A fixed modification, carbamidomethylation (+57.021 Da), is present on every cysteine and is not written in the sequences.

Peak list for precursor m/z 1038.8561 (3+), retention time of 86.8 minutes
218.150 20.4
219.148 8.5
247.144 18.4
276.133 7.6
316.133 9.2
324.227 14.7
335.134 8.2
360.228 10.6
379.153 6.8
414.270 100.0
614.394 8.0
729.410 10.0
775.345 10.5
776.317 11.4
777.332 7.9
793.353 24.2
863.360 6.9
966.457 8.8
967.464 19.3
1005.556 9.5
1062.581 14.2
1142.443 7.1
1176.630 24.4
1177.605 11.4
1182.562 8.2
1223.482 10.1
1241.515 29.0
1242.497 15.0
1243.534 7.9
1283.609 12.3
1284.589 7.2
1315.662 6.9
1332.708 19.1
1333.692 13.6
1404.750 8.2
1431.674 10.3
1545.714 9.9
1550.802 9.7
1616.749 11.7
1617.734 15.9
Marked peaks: y2 218.150, y4 414.270, y6 614.394, y7 729.410, y9 1005.556, y10 1062.581, y11 1176.630, y13 1332.708, y15 1550.802, b7 793.353, b10 1142.443, b11 1241.515, b7-18 775.345, b7-17 776.317, b8-17 863.360, int(FAG) 276.133, int(PM[Oxidation]A) 316.133, int(PLI) 324.227, int(NGY) 335.134
Proposed sequence: QYSPM[Oxidation]AVSDM[Oxidation]VPLIFAGVNGYLDSIPVAK
Confidence: probable
Runners-up: nothing close
Chemical formula: C141H220N32O43S2; Theoretical neutral mass: 3113.5453 Da; Mass error: +0.4 ppm; Cleavages seen: 12 of 28; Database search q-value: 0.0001; Organism: Aspergillus brasiliensis; Observed mass: 3113.546 Da

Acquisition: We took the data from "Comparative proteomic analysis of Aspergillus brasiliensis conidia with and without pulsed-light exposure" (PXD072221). The sample was taken from Aspergillus brasiliensis CBS 101740. Sample conditions: strain: CBS 101740; material: conidia; treatment: untreated control; dose: 0 J/cm2. Peptides were generated by digestion with trypsin. Mass spectrometer used: Q Exactive HF.